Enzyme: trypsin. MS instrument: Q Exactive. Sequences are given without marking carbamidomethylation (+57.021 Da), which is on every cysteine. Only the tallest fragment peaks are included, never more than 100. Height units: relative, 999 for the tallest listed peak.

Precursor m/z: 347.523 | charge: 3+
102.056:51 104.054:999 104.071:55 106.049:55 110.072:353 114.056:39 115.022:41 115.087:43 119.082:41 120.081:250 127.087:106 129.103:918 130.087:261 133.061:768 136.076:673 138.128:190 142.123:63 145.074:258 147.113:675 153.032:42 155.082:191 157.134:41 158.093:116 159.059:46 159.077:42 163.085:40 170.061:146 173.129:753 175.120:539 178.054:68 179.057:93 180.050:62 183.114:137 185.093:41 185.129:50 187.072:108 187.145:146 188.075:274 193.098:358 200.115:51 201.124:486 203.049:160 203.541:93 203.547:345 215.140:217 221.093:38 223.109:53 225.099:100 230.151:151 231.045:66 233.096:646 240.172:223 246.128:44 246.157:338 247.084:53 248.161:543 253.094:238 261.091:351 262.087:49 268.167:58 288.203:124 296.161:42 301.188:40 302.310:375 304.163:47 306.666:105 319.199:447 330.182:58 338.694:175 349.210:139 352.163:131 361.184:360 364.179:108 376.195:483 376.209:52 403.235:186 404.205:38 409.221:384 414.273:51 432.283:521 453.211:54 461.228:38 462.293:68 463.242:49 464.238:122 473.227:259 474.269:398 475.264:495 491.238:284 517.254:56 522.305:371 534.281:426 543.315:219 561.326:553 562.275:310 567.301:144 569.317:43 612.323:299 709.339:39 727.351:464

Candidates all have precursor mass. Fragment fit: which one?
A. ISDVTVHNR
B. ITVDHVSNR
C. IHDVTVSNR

Option B. Matched b and y ions: 3 for A, 9 for B and 4 for C.

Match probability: 99%
Annotation: 175.120 y1; 376.195 y3; 475.264 y4; 612.323 y5; 306.666 y5++; 727.351 y6; 364.179 y6++; 464.238 y8++; 215.140 b2; 158.093 y1-NH3; 709.339 y6-H2O; 187.145 a2; 110.072 immonium H